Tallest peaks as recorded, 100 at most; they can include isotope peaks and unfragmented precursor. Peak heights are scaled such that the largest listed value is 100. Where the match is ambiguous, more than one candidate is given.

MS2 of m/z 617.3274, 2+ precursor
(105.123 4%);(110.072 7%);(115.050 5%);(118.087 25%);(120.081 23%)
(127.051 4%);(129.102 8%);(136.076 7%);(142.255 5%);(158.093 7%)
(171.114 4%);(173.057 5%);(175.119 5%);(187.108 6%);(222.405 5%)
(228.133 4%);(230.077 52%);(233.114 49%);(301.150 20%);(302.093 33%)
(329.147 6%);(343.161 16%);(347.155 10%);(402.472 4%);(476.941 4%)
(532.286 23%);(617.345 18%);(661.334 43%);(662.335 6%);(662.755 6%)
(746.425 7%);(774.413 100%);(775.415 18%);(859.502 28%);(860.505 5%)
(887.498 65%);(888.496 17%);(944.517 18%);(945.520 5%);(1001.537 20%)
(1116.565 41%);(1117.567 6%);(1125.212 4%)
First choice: RFLDELIGGDV [99%]
Mods: none
Calculated monoisotopic mass: 1232.6401 Da
Mass error: +0.1 ppm
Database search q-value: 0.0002
Order not shown by the fragments: R1-D4
Fragment ions: 115.050 GG internal, 118.087 y1+, 120.081 imm(F), 171.114 IG internal, 173.057 GD internal, 228.133 IGG internal, 230.077 GGD internal, 233.114 y2+, 329.147 y4-H2O+, 343.161 IGGD internal, 347.155 y4+, 532.286 b4+, 661.334 b5+, 662.335 b5+ iso1, 774.413 b6+, 775.415 b6+ iso1, 859.502 a7+, 860.505 a7+ iso1, 887.498 b7+, 888.496 b7+ iso1, 944.517 b8+, 945.520 b8+ iso1, 1001.537 b9+, 1116.565 b10+, 1117.567 b10+ iso1

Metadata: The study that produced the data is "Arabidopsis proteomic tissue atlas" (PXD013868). Material from Arabidopsis thaliana was analysed. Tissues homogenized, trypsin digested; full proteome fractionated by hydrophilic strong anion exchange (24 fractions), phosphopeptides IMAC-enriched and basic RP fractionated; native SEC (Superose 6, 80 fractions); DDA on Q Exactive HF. Sample details: strain: Columbia-0; genotype: wild type. For digestion, trypsin was used. Which instrument and fragmentation? Q Exactive HF and HCD.